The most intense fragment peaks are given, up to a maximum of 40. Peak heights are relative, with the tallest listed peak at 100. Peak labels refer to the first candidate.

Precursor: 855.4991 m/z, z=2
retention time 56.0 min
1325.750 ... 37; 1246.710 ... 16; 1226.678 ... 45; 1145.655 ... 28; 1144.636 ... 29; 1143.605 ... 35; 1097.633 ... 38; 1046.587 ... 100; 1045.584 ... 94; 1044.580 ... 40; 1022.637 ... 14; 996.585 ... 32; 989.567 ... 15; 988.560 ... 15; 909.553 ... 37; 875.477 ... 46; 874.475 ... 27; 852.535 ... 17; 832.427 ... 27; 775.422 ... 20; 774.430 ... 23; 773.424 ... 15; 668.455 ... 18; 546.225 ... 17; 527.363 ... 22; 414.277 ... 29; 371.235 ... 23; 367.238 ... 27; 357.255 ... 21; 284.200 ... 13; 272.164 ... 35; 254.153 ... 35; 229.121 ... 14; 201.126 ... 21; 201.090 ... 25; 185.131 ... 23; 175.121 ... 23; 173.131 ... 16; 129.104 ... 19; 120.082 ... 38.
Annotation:
m/z 129.104: y1-18
m/z 185.131: b2
m/z 254.153: b3-18
m/z 272.164: b3
m/z 357.255: y3
m/z 367.238: b4-18
m/z 371.235: internal ASIV
m/z 414.277: y4
m/z 527.363: y5
m/z 852.535: y8
m/z 909.553: y9
m/z 996.585: y10
m/z 1097.633: y11
m/z 1226.678: y12
m/z 1325.750: y13
Peptide call: IASIVETSGPIDIGPLK (confident, 99%)
PTMs: none; Elemental formula: C77H132N18O25; Monoisotopic mass: 1708.9611 Da; Neutral mass: 1708.984 Da; Order not fixed by the main ion series: I1-A2, P10-D12, P15-K17

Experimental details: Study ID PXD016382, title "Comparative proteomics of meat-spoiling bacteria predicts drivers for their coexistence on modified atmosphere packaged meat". Digestion was done with trypsin. Instrument and fragmentation method: Q Exactive HF-X, HCD.